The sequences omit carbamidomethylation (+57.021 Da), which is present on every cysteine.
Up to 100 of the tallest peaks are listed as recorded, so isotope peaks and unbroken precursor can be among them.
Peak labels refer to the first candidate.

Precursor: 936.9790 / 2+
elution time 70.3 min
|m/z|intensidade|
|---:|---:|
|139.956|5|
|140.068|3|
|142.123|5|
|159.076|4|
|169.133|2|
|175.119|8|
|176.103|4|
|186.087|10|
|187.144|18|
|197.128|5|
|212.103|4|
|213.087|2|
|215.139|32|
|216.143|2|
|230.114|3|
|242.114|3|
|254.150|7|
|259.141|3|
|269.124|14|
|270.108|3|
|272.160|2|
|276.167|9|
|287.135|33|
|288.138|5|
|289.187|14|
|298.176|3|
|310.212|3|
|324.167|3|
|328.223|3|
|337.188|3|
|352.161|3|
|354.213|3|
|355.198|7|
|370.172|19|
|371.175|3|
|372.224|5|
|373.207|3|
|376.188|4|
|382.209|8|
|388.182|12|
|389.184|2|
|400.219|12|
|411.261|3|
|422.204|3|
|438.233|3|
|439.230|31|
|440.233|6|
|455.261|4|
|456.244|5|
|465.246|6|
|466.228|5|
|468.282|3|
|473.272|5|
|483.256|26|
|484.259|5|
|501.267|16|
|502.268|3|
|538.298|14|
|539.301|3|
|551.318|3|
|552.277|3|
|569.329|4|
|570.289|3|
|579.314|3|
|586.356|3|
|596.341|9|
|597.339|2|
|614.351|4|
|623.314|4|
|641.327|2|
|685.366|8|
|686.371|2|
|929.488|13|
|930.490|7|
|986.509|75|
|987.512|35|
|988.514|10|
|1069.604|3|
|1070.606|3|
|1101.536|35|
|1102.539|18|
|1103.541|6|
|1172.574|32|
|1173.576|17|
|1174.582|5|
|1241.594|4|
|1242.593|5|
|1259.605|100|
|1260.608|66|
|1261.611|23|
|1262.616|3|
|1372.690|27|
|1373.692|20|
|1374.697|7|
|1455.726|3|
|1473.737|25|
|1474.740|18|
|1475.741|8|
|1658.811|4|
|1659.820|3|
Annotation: int(TG) 159.076; y1 175.119; int(GQ) 186.087; a2 187.144; b2-H2O 197.128; int(QT-H2O) 212.103; b2 215.139; b2 M+1 216.143; int(QT) 230.114; b3-H2O 254.150; y2-NH3 259.141; int(TGQ-H2O) 269.124; int(DGP) 270.108; b3 272.160; y2 276.167; int(TGQ) 287.135; int(TGQ) M+1 288.138; a4 372.224; int(TISA) 373.207; b4-H2O 382.209; int(TGQT) 388.182; int(TGQT) M+1 389.184; b4 400.219; y3-NH3 422.204; y3 439.230; y3 M+1 440.233; a5 473.272; b5-H2O 483.256; b5-H2O M+1 484.259; b5 501.267; b5 M+1 502.268; y4 538.298; y4 M+1 539.301; a6 586.356; b6-H2O 596.341; b6 614.351; y5 685.366; y5 M+1 686.371; y7 929.488; y7 M+1 930.490; y8 986.509; y8 M+1 987.512; y8 M+2 988.514; y9 1101.536; y9 M+1 1102.539; y9 M+2 1103.541; y10 1172.574; y10 M+1 1173.576; y10 M+2 1174.582; y11-H2O 1241.594; y11-H2O M+1 1242.593; y11 1259.605; y11 M+1 1260.608; y11 M+2 1261.611; y11 M+3 1262.616; y12 1372.690; y12 M+1 1373.692; y12 M+2 1374.697; y13-H2O 1455.726; y13 1473.737; y13 M+1 1474.740; y13 M+2 1475.741; y15 1658.811; y15 M+1 1659.820
Proposed peptide: ITGQTISADGPFFVYTR
How sure: 99%
Mods: none; Elemental formula: C86H129N21O26; Mass error: +0.9 ppm; Matched intensity: 86%; Backbone bonds with an ion: 14 of 16; Protein: Aldehyde dehydrogenase domain-containing protein (PLOB_00020019, A0ABN8RKQ5); Protein's organism: Porites lobata; Observed mass: 1871.943 Da; Order not shown by the fragments: I1-T2, P11-F12

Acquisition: The sample is from Porites lobata. Reciprocal transplant experiment with lobe coral colonies from a polluted nearshore site and a less polluted offshore site, testing whether the populations are locally adapted. Fragments of three colonies per population were back- or cross-transplanted for 30 days (4 origin-by-site treatments) and the coral host proteome was compared. Recorded for this sample: material: coral fragment; extract: host S9 post-mitochondrial protein fraction, tryptic digest. Proteolysis was carried out with trypsin. Spectra were recorded on Q Exactive using HCD fragmentation.